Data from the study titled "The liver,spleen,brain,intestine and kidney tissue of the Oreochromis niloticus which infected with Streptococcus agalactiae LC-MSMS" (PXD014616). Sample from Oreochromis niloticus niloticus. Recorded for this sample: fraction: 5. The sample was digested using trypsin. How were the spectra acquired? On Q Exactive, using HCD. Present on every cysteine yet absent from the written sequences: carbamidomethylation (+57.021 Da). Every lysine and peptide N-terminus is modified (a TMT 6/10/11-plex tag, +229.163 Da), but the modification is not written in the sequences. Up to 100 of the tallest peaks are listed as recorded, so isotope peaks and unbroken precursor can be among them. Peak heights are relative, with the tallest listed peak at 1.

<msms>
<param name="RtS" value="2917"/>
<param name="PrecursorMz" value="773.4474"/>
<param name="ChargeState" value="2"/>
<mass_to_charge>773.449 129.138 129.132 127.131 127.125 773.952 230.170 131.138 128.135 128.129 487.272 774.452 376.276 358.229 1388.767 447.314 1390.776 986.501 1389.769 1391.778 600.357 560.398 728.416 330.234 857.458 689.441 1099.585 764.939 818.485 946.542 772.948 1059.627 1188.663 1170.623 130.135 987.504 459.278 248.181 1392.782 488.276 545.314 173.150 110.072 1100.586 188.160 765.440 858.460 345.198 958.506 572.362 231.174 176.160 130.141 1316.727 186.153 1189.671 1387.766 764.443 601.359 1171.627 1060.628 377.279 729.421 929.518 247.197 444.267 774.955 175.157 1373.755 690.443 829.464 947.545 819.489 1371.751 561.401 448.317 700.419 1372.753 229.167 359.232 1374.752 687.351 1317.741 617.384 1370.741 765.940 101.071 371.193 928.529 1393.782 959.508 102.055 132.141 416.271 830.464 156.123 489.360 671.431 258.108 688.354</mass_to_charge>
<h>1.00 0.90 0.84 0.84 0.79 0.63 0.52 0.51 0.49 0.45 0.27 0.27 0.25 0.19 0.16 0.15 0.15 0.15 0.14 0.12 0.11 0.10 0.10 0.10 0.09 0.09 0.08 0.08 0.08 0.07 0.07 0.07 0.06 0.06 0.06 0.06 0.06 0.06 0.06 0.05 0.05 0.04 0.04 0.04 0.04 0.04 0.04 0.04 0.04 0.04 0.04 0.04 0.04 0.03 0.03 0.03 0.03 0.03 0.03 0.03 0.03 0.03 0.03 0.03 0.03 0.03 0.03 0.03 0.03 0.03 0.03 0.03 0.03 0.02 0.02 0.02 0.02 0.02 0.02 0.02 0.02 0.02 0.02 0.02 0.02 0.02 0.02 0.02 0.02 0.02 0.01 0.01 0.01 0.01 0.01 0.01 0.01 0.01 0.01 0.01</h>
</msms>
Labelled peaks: y1 at 376.276, y2 at 447.314, y3 at 560.398, y4 at 689.441, y5 at 818.485, y6 at 946.542, y7 at 1059.627, y8 at 1188.663, b1 at 358.229, b2 at 487.272, b3 at 600.357, b4 at 728.416, b5 at 857.458, b6 at 986.501, b7 at 1099.585, b8 at 1170.623, y4-18 at 671.431, y6-18 at 928.529, y6-17 at 929.518, a1 at 330.234, a2 at 459.278, a3 at 572.362, a4 at 700.419, a5 at 829.464, a6 at 958.506, p-18^2 at 764.443, p-17^2 at 764.939, p^2 at 773.449, internal QE at 258.108, internal ELQ at 371.193, immonium Q at 101.071, immonium E at 102.055, cleaved tag at 230.170, reporter ion at 127.125, reporter ion at 127.131, reporter ion at 128.129, reporter ion at 128.135, reporter ion at 129.132, reporter ion at 129.138, reporter ion at 130.135, reporter ion at 130.141, reporter ion at 131.138, reporter ion M+1 at 132.141, cleaved tag M+1 at 231.174, b1 M+1 at 359.232, y1 M+1 at 377.279, y2 M+1 at 448.317, b2 M+1 at 488.276, y3 M+1 at 561.401, b3 M+1 at 601.359, y4 M+1 at 690.443, b4 M+1 at 729.421, p-17^2 M+1 at 765.440, p-17^2 M+2 at 765.940, p^2 M+1 at 773.952, p^2 M+2 at 774.452, p^2 M+3 at 774.955, y5 M+1 at 819.489, a5 M+1 at 830.464, b5 M+1 at 858.460, y6 M+1 at 947.545, a6 M+1 at 959.508, b6 M+1 at 987.504, y7 M+1 at 1060.628, b7 M+1 at 1100.586, b8 M+1 at 1171.627, y8 M+1 at 1189.671
Top hit: QELQEELAK, probability 0.99
Modifications: only the fixed ones
Mass error: -0.9 ppm
Bond coverage: 8 of 8
From protein: Tumor protein D52 (tpd52, I3J348)
Position in protein: 77-85
Precursor neutral mass: 1544.880 Da